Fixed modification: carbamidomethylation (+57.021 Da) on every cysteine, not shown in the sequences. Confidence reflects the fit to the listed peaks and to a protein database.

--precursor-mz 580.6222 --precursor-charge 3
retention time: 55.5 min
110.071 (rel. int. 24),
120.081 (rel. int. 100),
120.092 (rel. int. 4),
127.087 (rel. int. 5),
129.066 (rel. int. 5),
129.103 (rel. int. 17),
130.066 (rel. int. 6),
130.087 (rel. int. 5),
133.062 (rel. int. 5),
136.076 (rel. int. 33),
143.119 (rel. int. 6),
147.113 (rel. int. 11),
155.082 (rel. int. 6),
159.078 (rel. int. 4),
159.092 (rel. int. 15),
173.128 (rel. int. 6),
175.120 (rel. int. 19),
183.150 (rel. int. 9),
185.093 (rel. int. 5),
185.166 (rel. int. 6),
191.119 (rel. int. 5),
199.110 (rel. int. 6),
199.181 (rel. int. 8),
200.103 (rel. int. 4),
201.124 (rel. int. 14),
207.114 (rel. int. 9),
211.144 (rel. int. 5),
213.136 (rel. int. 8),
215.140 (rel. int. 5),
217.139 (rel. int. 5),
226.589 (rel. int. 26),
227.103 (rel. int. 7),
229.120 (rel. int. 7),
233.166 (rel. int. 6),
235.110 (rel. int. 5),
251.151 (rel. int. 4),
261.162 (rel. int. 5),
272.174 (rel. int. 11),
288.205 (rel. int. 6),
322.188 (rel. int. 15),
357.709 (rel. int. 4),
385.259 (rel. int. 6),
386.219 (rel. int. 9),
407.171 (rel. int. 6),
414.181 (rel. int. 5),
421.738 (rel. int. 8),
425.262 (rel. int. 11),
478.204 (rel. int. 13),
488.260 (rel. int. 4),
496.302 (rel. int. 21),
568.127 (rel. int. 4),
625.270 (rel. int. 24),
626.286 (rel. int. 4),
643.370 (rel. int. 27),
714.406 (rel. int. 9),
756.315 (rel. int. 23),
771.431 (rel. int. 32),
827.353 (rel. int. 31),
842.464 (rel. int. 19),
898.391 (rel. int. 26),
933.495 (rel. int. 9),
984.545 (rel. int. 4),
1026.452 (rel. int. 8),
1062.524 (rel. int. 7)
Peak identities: imm. F at 120.081, y7+ at 771.431, b8+ at 827.353, y5+ at 643.370, b9+ at 898.391, b6+ at 625.270, imm. H at 110.071, b7+ at 756.315, y4+ at 496.302, y1+ at 175.120, y8+ at 842.464, y5++ at 322.188, b5+ at 478.204, y3+ at 425.262, y7++ at 386.219, y6+ at 714.406, b11+ at 1026.452, y8++ at 421.738, y3++ at 213.136, a2+ at 155.082, y2+ at 288.205, b4+ at 407.171, AG internal at 129.066, b8++ at 414.181, AS internal at 159.078, y10+ at 984.545, y6++ at 357.709, AAG internal at 200.103, HL internal at 251.151
Peptide call: [Gln->pyro-Glu]-QASHAFMAAAGAFAHLR
Confidence in the match: near certain, 99%
Formula: C78H114N24O20S
Precursor error: +4.9 ppm
Matched intensity: 62%
Measured neutral mass: 1738.845 Da

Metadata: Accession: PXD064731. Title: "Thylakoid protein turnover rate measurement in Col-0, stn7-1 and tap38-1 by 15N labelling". Origin (species): Arabidopsis thaliana. The study asks how state transitions affect thylakoid protein turnover in Arabidopsis. In vivo 15N labelling was used to measure turnover rates in wild type Col-0 and in stn7-1 and tap38-1 knockout mutants, which are locked in State I and State II respectively. Only two wild-type runs, at labelling time points T0 and T1, are present here. Sample details: strain: Col-0; genotype: wild type; treatment: 15N metabolic labelling. The proteins were cleaved with trypsin. Spectra were recorded on Orbitrap Exploris 240 using HCD fragmentation.